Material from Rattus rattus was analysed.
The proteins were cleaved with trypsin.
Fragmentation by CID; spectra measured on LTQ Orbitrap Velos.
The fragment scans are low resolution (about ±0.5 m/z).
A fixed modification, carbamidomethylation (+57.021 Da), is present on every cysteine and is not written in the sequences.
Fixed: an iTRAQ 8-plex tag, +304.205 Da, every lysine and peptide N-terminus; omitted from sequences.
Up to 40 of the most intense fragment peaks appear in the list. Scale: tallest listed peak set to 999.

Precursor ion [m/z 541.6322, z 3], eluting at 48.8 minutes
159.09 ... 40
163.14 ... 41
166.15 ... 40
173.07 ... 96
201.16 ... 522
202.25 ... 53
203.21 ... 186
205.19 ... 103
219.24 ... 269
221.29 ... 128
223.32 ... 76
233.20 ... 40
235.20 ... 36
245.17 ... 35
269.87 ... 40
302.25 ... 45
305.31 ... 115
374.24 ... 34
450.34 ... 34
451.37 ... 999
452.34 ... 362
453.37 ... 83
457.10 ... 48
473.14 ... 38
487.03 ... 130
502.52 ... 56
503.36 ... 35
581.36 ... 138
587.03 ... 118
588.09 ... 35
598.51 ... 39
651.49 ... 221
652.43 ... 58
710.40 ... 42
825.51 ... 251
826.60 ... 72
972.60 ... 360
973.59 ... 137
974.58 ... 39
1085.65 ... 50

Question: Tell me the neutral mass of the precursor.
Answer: The m/z less the proton mass (1.00728), all multiplied by 3, is 1621.875 Da.

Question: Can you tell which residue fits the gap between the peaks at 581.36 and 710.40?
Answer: Difference 129.04, in line with glutamate (E) (residue mass 129.04).

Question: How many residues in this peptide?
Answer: The peptide is 8 residues long.

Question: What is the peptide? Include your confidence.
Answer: FEEDFISK
Probability: 99%

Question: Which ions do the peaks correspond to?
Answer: 451.37 is y1, 972.60 is b5, 825.51 is b4, 651.49 is y3, 581.36 is b2, 973.59 is b5 13C, 487.03 is b5(2+), 587.03 is b7(2+), 826.60 is b4 13C, 652.43 is y3 13C, 1085.65 is b6, 710.40 is b3, 269.87 is y2(2+)

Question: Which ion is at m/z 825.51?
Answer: m/z 825.51 is identified as b4, representing the first 4 residues (FEED), charge 1+.